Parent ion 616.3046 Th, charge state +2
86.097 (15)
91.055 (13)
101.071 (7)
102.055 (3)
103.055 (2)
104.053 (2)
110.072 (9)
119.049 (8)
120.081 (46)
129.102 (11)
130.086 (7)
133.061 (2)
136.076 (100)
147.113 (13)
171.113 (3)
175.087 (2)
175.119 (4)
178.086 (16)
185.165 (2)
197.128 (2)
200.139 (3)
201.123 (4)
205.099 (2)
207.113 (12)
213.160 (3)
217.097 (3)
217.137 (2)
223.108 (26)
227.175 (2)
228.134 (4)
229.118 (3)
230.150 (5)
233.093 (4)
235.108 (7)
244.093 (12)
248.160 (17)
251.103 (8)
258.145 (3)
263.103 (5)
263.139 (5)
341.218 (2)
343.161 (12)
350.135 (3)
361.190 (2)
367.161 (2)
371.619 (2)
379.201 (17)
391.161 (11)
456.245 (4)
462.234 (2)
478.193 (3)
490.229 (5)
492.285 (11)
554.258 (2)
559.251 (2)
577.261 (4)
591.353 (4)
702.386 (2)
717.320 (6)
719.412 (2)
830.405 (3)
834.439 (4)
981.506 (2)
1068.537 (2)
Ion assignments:
| m/z | ion |
|---|---|
| 147.113 | y1 |
| 248.160 | y2 |
| 379.201 | y3 |
| 492.285 | y4 |
| 591.353 | y5 |
| 719.412 | y6 |
| 834.439 | y7 |
| 981.506 | y8 |
| 1068.537 | y9 |
| 251.103 | b2 |
| 129.102 | y1-H2O |
| 130.086 | y1-NH3 |
| 230.150 | y2-H2O |
| 361.190 | y3-H2O |
| 702.386 | y6-NH3 |
| 233.093 | b2-H2O |
| 223.108 | a2 |
| 185.165 | internal-VI-CO |
| 200.139 | internal-QV-CO |
| 207.113 | internal-SF-CO |
| 213.160 | internal-VI |
| 217.097 | internal-SF-H2O |
| 228.134 | internal-QV |
| 235.108 | internal-SF |
| 244.093 | internal-DQ |
| 263.103 | internal-FD |
| 341.218 | internal-QVI |
| 343.161 | internal-DQV |
| 350.135 | internal-SFD |
| 391.161 | internal-FDQ |
| 456.245 | internal-DQVI |
| 478.193 | internal-SFDQ |
| 490.229 | internal-FDQV |
| 86.097 | imm. L/I |
| 101.071 | imm. Q |
| 104.053 | imm. M |
| 120.081 | imm. F |
| 136.076 | imm. Y |
Suggested sequence: YSFDQVIMTK
P(correct): 99%
Modified residues: none | Formula: C56H86N12O17S | Monoisotopic mass: 1230.5955 Da | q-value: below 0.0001 | Source protein: Probable malate:quinone oxidoreductase 2 (mqo2, P65424) | Protein positions: 361-370 | Precursor neutral mass: 1230.595 Da | Order taken from the database: none

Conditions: The biological source of the sample is Staphylococcus aureus. The study asks how a phage-resistant clinical Staphylococcus aureus strain of sequence type 239 responds to infection with a Herelleviridae phage. Exponential cultures were either infected with phage vB_SauM-515A1 at MOI 10 or left uninfected for 30 min, in three biological replicates, and analysed by proteomics alongside transcriptomics. The sample: strain: SA191REV (sequence type 239); material: cells; medium: LB. Digestion protease: trypsin. Instrument = Q Exactive HF.